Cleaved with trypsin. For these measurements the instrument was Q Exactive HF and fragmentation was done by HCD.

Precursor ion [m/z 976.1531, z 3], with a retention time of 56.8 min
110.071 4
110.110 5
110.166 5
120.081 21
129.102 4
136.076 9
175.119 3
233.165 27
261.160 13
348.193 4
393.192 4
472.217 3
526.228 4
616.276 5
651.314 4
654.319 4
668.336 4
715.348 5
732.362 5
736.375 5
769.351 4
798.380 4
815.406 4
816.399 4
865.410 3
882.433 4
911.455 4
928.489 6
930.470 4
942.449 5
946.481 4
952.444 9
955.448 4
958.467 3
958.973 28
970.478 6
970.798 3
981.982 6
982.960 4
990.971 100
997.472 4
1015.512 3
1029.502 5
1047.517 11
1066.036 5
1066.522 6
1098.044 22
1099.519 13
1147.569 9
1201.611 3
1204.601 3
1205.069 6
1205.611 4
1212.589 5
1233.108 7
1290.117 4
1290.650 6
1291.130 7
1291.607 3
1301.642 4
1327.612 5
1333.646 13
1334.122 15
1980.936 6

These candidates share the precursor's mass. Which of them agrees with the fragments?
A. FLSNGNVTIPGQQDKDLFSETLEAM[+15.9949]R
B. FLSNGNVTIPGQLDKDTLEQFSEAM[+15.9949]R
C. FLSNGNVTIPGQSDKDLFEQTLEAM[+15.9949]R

A
Totals of matched b and y ions: 21 for A, 16 for B and 17 for C.

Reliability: 0.90
Interpreted peaks: 120.081 (imm. F) | 175.119 (y1) | 233.165 (a2) | 261.160 (b2) | 348.193 (b3) | 393.192 (y3) | 526.228 (internal-PGQQD) | 616.276 (b6-NH3) | 654.319 (internal-PGQQDK) | 715.348 (b7-NH3) | 732.362 (b7) | 736.375 (y6) | 815.406 (b8-H2O) | 816.399 (b8-NH3) | 865.410 (y7) | 928.489 (b9-H2O) | 942.449 (y16 2+) | 952.444 (y8) | 958.973 (y17-CH4SO 2+) | 970.478 (parent-NH3 3+) | 981.982 (y17-H2O 2+) | 990.971 (y17 2+) | 1015.512 (y18-CH4SO 2+) | 1047.517 (y18 2+) | 1066.036 (y19-CH4SO 2+) | 1098.044 (y19 2+) | 1099.519 (y9) | 1147.569 (y20 2+) | 1204.601 (y21 2+) | 1212.589 (y10) | 1233.108 (y22 2+) | 1290.117 (y23 2+) | 1301.642 (y24-CH4SO 2+) | 1327.612 (y11) | 1333.646 (y24 2+) | 1980.936 (y17)